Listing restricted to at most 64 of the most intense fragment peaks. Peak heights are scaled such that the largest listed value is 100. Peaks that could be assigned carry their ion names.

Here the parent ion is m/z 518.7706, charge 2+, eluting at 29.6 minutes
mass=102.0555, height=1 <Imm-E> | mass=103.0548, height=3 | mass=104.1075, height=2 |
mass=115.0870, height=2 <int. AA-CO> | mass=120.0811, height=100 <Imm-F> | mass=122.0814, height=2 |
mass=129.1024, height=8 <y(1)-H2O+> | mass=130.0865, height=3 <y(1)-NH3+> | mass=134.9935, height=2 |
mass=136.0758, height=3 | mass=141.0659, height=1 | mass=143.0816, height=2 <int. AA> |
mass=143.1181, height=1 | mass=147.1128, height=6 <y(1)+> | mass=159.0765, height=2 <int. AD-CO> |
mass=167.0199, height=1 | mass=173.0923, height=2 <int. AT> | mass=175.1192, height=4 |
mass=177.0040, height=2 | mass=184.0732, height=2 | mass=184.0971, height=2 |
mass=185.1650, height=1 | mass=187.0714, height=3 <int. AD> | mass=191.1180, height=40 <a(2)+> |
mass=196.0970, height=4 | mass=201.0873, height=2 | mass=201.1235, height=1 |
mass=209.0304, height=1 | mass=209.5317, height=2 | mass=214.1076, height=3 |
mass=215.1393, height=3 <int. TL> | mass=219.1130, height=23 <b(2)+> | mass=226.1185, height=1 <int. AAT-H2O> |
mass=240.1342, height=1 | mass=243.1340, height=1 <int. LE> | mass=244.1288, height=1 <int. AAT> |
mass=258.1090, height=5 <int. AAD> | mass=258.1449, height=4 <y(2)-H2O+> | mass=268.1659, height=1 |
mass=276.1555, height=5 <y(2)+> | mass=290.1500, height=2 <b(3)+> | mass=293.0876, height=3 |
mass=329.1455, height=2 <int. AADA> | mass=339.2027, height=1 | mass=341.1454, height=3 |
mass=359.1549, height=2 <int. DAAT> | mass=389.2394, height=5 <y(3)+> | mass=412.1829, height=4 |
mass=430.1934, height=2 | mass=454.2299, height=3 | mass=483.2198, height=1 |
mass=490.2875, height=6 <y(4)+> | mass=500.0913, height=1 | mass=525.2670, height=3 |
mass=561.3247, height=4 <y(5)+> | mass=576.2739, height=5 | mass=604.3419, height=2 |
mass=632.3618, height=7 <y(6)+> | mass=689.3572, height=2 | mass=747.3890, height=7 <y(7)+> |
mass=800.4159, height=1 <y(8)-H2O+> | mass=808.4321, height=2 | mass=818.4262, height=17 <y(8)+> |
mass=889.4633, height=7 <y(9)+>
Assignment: FAADAATLEK
Confidence: almost certain, 99%
Modifications: none; Elemental formula: C46H73N11O16; Theoretical neutral mass: 1035.5237 Da; Error: +2.9 ppm

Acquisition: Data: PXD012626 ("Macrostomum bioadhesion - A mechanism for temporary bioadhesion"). In terms of species, the sample is from Macrostomum lignano. Conditions of this sample: strain: DV1. Proteolysis: trypsin. MS2 spectra: HCD, acquired on Q Exactive.